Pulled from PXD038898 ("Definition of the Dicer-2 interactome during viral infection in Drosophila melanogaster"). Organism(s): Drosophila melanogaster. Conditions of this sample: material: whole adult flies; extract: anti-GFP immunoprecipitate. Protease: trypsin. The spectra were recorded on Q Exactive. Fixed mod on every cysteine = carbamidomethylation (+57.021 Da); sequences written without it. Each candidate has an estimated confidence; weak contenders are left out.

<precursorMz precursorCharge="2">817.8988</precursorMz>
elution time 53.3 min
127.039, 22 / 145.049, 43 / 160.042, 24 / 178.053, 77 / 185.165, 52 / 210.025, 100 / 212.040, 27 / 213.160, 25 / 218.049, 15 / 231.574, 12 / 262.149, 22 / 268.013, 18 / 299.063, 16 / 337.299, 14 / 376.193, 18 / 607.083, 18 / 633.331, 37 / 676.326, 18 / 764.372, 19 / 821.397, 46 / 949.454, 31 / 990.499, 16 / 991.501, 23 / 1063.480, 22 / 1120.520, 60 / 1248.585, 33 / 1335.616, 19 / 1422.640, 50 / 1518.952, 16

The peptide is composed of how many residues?
It contains 17 residues.

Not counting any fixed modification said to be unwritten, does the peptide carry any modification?
No reportable modification.

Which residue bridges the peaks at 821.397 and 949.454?
Gap 128.057: glutamine (Q), residue mass 128.059.

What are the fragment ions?
262.149: y(2); 376.193: y(3); 633.331: y(6); 764.372: y(7); 821.397: y(8); 949.454: y(9); 1063.480: y(10); 1120.520: y(11); 1248.585: y(13); 1335.616: y(14); 1422.640: y(15); 213.160: b(2); 185.165: a(2)

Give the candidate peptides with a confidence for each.
IVSSGAGNQGMSAVNSR (confidence 0.99)

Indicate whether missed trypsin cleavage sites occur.
Zero.

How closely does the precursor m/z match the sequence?
We calculate m/z 817.8994, so the error is -0.7 ppm.